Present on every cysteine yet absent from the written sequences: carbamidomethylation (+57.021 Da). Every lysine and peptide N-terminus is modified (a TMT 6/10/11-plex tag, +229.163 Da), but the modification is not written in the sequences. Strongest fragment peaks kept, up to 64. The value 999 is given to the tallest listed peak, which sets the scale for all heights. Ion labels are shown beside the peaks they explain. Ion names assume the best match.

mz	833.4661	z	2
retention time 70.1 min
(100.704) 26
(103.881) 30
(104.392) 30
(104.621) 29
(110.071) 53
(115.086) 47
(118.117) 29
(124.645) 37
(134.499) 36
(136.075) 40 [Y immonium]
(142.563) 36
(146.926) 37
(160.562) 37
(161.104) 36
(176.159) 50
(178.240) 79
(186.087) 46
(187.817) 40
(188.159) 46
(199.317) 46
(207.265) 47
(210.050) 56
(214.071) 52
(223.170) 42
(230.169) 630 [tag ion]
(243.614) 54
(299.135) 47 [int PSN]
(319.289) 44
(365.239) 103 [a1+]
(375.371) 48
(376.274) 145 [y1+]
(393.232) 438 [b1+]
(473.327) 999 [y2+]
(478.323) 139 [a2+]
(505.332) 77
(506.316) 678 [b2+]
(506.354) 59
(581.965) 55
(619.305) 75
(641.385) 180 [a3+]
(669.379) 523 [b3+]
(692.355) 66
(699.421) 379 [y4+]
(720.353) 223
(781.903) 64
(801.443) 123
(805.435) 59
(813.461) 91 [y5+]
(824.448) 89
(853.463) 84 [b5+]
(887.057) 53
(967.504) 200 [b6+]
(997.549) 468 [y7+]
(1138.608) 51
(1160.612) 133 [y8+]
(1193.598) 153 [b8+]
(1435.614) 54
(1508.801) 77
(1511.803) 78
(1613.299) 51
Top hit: YLYPSNPEPK
Match confidence: 99%
Formula: C73[13C]8H122N14[15N]2O21
Theoretical neutral mass: 1664.9180 Da
Matched intensity: 70%
Bonds covered: 7 of 9
Order not fixed by the main ion series: P4-S5, P7-E8

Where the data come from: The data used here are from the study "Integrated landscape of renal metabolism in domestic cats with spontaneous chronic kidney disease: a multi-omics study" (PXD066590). The origin of the sample is Felis catus. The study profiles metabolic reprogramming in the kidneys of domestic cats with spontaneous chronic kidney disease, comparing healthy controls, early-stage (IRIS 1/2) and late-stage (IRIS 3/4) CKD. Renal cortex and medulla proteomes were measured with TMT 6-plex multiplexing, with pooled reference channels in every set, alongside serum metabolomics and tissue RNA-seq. Cleavage enzyme: trypsin. Run on Orbitrap Fusion Lumos.